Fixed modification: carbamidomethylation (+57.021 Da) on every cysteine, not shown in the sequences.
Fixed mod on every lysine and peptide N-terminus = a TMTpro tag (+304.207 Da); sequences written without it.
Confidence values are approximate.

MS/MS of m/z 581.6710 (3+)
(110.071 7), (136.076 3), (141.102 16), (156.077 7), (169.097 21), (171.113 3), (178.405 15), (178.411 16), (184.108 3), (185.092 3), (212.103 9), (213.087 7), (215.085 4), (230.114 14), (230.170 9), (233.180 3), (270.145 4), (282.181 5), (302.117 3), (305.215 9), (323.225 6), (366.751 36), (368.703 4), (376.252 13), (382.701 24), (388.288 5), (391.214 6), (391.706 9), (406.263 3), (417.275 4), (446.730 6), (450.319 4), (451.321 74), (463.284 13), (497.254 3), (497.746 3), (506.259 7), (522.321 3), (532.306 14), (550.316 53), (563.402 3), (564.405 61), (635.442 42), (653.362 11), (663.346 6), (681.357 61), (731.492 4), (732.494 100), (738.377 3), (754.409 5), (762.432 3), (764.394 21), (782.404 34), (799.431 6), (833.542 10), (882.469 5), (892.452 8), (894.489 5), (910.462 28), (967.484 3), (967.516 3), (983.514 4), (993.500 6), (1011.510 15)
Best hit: ASSMTQTPALK (near certain)
Molecular formula: C63[13C]14H133N15[15N]4O23S; Error: +1.0 ppm; Share of listed intensity explained: 79%; Backbone bonds with an ion: 10 of 10; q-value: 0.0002; From protein: Phospholipase DDHD1 (DDHD1, Q8NEL9); Position in protein: 602-612; Residues the ladder does not order: none
Fragment annotation:
y4	732.494
y1	451.321
b4	681.357
y2	564.405
b3	550.316
y3	635.442
y4++	366.751
b5	782.404
b6	910.462
internal PA	169.097
b5-H2O	764.394
internal PA-CO	141.102
b7	1011.510
internal TQ	230.114
b3-H2O	532.306
b2	463.284
b1	376.252
a4	653.362
y5	833.542
internal TQ-H2O	212.103
intact tag	305.215
b6-H2O	892.452
b4-H2O	663.346
b7-H2O	993.500
internal PAL	282.181
a6	882.469
a5	754.409
a7	983.514
internal TPA	270.145
y5++	417.275
a3	522.321

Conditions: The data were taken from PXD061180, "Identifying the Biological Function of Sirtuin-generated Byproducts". Species sampled: Homo sapiens. Recorded for this sample: strain: HCT116; material: cell lysate; extract: soluble fraction after 48-58 °C heat gradient; multiplexed treatments: water control, O-acetyl-ADP-ribose, ADP-ribose, nicotinamide, NAD, AMP (1 mM each). The enzyme used for digestion was trypsin. Instrument = Orbitrap Fusion Lumos; fragmentation = HCD.